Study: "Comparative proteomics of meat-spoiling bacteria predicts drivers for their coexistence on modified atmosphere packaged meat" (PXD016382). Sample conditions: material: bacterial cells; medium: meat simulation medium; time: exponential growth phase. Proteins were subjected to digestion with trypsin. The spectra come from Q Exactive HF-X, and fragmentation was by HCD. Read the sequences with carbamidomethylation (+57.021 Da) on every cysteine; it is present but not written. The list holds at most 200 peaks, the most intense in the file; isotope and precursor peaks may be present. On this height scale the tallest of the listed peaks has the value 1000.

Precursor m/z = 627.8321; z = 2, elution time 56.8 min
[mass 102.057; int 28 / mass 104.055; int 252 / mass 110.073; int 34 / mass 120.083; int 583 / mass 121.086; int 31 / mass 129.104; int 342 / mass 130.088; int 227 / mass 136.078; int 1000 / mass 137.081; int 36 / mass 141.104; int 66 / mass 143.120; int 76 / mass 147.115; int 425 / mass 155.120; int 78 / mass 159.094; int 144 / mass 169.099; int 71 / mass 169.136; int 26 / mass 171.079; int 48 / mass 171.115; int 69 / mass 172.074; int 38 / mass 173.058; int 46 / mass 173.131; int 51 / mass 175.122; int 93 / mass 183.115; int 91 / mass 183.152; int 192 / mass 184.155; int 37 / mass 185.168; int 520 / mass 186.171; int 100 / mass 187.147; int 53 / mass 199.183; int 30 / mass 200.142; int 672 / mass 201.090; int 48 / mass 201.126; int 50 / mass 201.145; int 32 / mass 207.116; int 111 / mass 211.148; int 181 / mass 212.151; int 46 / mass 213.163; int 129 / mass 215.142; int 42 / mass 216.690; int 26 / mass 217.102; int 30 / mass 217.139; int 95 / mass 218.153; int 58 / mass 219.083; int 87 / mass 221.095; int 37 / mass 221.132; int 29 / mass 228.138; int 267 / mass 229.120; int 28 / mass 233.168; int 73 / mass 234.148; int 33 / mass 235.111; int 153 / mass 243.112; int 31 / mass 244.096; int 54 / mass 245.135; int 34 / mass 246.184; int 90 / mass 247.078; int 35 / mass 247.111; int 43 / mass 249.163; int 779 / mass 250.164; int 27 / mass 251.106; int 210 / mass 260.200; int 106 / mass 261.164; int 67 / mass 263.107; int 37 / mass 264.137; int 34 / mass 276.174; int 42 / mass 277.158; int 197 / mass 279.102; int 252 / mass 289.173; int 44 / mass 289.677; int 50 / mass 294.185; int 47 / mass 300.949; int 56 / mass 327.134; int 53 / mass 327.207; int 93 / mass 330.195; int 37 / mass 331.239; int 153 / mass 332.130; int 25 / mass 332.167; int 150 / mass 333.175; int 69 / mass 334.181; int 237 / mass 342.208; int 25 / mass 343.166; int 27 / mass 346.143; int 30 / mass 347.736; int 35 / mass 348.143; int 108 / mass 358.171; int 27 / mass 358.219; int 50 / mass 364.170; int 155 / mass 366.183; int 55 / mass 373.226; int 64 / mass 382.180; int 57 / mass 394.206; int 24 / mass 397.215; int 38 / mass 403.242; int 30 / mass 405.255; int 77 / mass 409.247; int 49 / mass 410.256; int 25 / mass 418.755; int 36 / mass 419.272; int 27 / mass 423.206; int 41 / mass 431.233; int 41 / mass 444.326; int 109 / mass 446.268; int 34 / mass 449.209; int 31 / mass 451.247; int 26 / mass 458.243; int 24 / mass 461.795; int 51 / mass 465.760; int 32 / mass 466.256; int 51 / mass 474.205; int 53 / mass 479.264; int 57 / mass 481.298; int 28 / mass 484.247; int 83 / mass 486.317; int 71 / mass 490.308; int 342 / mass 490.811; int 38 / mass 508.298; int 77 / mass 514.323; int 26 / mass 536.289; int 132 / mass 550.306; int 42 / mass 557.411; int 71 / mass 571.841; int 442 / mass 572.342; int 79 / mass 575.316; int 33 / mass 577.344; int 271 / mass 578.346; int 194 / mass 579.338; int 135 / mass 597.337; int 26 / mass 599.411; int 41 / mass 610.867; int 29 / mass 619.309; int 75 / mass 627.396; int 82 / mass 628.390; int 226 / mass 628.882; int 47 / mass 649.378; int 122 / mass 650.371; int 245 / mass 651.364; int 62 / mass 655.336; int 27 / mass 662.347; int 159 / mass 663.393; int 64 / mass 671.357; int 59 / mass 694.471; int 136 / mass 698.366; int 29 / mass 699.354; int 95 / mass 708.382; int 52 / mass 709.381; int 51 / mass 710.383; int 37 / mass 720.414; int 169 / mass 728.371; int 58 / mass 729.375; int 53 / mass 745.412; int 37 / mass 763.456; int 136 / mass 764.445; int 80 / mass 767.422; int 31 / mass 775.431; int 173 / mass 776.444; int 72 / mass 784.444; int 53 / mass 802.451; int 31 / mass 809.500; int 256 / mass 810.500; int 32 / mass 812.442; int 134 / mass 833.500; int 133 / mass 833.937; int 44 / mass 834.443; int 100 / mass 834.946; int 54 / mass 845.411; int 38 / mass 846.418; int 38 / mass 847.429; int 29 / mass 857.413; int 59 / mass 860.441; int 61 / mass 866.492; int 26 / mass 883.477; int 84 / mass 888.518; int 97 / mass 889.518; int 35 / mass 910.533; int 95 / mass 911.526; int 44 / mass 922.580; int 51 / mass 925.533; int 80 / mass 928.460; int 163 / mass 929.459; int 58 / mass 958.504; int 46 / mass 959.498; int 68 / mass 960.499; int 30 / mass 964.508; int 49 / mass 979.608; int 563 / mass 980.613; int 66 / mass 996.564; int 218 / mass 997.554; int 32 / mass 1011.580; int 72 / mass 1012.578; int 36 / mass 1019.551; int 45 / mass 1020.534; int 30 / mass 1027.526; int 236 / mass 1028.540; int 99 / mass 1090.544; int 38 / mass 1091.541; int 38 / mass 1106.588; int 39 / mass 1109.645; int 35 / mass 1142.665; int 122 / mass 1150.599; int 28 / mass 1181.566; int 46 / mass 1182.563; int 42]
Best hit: NIVAEMLSYSK [0.99]
Molecular formula: C55H91N13O18S; Precursor error: +13.6 ppm; Bonds covered: 9 of 10; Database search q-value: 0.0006; Source protein: ROK family transcriptional regulator (CNY62_12070, A0A1D2LVJ1); Location: 124-134; Species: Brochothrix thermosphacta
Peak labels:
* 147.115 = y_1
* 234.148 = y_2
* 397.215 = y_3
* 484.247 = y_4
* 597.337 = y_5
* 728.371 = y_6
* 857.413 = y_7
* 928.460 = y_8
* 1027.526 = y_9
* 228.138 = b_2
* 327.207 = b_3
* 129.104 = y_1-H2O
* 130.088 = y_1-NH3
* 1090.544 = b_10-H2O
* 200.142 = a_2
* 332.130 = AEM internal
* 332.167 = MLS internal
* 102.057 = imm(E)
* 104.055 = imm(M)
* 136.078 = imm(Y)
* 137.081 = imm(Y) M+1
* 201.145 = a_2 M+1
* 729.375 = y_6 M+1
* 929.459 = y_8 M+1
* 1091.541 = b_10-H2O M+1